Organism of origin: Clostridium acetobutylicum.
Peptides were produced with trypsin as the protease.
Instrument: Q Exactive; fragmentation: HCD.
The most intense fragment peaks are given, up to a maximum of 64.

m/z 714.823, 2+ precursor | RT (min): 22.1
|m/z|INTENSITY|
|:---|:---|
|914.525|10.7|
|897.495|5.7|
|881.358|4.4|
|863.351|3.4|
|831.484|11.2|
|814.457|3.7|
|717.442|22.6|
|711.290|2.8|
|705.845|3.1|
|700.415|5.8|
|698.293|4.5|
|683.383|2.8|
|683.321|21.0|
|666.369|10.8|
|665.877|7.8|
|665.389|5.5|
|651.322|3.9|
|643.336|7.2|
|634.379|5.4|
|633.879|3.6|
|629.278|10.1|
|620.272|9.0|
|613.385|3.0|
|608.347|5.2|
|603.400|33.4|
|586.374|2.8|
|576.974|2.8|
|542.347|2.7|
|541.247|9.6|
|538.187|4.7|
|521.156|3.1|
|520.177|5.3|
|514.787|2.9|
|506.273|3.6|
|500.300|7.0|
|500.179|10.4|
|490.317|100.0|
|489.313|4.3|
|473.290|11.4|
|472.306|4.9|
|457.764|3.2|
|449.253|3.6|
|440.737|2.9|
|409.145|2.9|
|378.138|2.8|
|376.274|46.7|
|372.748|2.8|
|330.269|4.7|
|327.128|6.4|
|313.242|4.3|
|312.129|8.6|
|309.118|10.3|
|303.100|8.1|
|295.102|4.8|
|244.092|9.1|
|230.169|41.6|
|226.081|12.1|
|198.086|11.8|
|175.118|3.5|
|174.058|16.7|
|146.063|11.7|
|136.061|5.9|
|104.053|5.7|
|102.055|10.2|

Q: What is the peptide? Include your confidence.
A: [Acetyl]-MENT[Phospho]NNINK[TMT6plex]
ID confidence: near certain, 99%

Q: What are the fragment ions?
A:
  490.317 y2
  376.274 y1
  230.169 cleaved tag
  603.400 y3
  717.442 y4
  174.058 b1
  226.081 internal EN-H2O
  146.063 a1
  473.290 y2-NH3
  831.484 y5
  914.525 y6-H3PO4
  500.179 b4-H3PO4
  102.055 immonium E
  244.092 internal EN
  303.100 b2
  700.415 y4-NH3
  104.053 immonium M
  472.306 y2-H2O
  814.457 y5-NH3
  457.764 y6-H3PO4++
  514.787 y7-H3PO4++
  586.374 y3-NH3